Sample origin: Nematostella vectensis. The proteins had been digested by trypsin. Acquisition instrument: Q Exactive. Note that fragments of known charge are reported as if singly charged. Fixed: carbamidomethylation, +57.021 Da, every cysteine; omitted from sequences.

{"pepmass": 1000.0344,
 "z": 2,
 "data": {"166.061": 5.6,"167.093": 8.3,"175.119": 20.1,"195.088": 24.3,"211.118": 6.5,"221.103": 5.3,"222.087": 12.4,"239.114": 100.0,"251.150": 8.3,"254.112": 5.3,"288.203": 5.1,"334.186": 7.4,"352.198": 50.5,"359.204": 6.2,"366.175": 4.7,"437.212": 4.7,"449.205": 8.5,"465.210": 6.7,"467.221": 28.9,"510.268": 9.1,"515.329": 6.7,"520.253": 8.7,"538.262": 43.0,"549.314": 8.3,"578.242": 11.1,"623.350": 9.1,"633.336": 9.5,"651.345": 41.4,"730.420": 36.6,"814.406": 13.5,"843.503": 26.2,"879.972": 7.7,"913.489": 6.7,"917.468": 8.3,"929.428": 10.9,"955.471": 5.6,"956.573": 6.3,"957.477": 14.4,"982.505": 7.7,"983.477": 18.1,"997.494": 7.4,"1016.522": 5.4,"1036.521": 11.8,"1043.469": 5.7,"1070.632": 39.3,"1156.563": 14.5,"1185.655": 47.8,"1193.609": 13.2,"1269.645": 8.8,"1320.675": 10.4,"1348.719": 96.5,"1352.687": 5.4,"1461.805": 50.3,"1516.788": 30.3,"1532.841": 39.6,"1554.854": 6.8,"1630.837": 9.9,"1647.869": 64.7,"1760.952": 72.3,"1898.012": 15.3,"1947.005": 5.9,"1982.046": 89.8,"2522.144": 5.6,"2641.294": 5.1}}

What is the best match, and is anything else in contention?
1) THLDALYDNLLSQNLLR (very strong, 99%)

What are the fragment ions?
175.119 y(1)+ +R, 288.203 y(2)+ +L, 515.329 y(4)+ +NL, 730.420 y(6)+ +SQ, 843.503 y(7)+ +L, 1070.632 y(9)+ +NL, 1185.655 y(10)+ +D, 1348.719 y(11)+ +Y, 1461.805 y(12)+ +L, 1532.841 y(13)+ +A, 1647.869 y(14)+ +D, 1760.952 y(15)+ +L, 1898.012 y(16)+ +H, 239.114 b(2)+ +TH, 352.198 b(3)+ +L, 467.221 b(4)+ +D, 538.262 b(5)+ +A, 651.345 b(6)+ +L, 814.406 b(7)+ +Y, 929.428 b(8)+ +D, 1043.469 b(9)+ +N, 1156.563 b(10)+ +L, 1269.645 b(11)+ +L, 1630.837 y(14)-NH3+, 221.103 b(2)-H2O+, 334.186 b(3)-H2O+, 520.253 b(5)-H2O+, 633.336 b(6)-H2O+, 211.118 a(2)+, 510.268 a(5)+, 623.350 a(6)+, 251.150 HL internal, 366.175 HLD internal, 437.212 HLDA internal

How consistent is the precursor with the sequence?
The error is +0.4 ppm relative to the theoretical m/z of 1000.0340.